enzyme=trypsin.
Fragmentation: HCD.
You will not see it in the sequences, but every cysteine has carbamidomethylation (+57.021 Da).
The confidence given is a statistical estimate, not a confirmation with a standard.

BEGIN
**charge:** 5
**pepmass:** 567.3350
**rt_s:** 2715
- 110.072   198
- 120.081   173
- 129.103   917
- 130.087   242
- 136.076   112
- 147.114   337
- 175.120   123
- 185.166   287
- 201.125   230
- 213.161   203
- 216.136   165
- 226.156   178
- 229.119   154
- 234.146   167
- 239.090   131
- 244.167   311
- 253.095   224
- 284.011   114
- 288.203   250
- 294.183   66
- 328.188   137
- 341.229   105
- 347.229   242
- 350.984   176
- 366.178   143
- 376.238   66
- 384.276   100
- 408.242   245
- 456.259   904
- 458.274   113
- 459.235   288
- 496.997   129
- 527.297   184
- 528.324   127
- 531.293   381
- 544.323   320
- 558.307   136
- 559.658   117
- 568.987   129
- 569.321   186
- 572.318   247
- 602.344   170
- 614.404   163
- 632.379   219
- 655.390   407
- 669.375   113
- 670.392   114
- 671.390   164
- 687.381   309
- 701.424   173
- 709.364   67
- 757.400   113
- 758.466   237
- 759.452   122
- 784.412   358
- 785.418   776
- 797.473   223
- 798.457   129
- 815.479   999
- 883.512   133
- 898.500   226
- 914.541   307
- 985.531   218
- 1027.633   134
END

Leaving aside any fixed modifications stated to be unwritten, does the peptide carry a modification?
None.

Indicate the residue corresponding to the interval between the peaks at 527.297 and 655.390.
A difference of 128.093 is observed; it matches lysine (K), residue mass 128.095.

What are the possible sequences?
ALRDAKMDKAKIHDIVLVGGSTRIPK
Confidence in the match: confident, 99%
Alternative assignments: -

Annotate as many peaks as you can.
110.072 [immonium H] | 129.103 [y1-H2O+] | 130.087 [y1-NH3+] | 147.114 [y1+] | 226.156 [y2-H2O+] | 244.167 [y2+] | 328.188 [int DIV] | 341.229 [b3+] | 366.178 [int IHD] | 376.238 [y11+++] | 408.242 [y8++] | 456.259 [b4+] | 458.274 [int STRI] | 527.297 [b5+] | 614.404 [y5+] | 655.390 [b6+] | 671.390 [b12++] | 797.473 [y8-H2O+] | 798.457 [y8-NH3+] | 815.479 [y8+] | 883.512 [y24+++] | 914.541 [y9+] | 1027.633 [y10+]

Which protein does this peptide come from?
Heat shock 70 kDa protein 1-like (HSPA1L, P34931), residues 322 to 347.